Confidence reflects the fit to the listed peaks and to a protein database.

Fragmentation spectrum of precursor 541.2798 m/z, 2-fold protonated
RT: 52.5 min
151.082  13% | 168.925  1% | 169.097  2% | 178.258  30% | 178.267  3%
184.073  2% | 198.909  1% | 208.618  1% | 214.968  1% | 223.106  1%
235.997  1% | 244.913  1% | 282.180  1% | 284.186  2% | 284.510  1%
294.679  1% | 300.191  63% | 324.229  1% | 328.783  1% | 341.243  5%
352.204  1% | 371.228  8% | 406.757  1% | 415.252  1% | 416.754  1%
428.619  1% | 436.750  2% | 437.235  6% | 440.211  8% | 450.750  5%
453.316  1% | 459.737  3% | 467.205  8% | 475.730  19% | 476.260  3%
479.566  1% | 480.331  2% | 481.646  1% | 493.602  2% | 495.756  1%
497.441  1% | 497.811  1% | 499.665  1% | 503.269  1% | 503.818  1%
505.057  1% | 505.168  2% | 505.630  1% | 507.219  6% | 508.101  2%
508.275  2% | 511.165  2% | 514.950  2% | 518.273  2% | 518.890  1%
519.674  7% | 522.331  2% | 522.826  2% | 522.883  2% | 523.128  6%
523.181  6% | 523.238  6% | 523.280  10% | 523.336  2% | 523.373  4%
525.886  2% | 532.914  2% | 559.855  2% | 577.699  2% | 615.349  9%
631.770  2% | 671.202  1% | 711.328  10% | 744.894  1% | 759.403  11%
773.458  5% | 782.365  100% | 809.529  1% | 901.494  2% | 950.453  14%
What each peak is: y3 +PAI (300.191) | y4 +A (371.228) | y6 +PF (615.349) | b3 +RYM[Oxidation] (467.205) | b5 +PF (711.328) | b6 +A (782.365) | b7++ +P (440.211) | b8 +A (950.453) | b8++ (475.730) | y3-H2O (282.180) | AP internal (169.097)
Suggested sequence: RYM[Oxidation]PFAPAI (0.99)
Modifications: oxidation on M3
Elemental formula: C51H76N12O12S
Calculated monoisotopic mass: 1080.5426 Da
Error: +2.2 ppm

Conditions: The origin of the sample is Homo sapiens. Recorded for this sample: material: brain tumor tissue; clinical group: medulloblastoma; extract: HLA class I immunoprecipitation (W6/32). Enzyme: none (no digestion step). Acquired on Orbitrap Fusion Lumos with CID.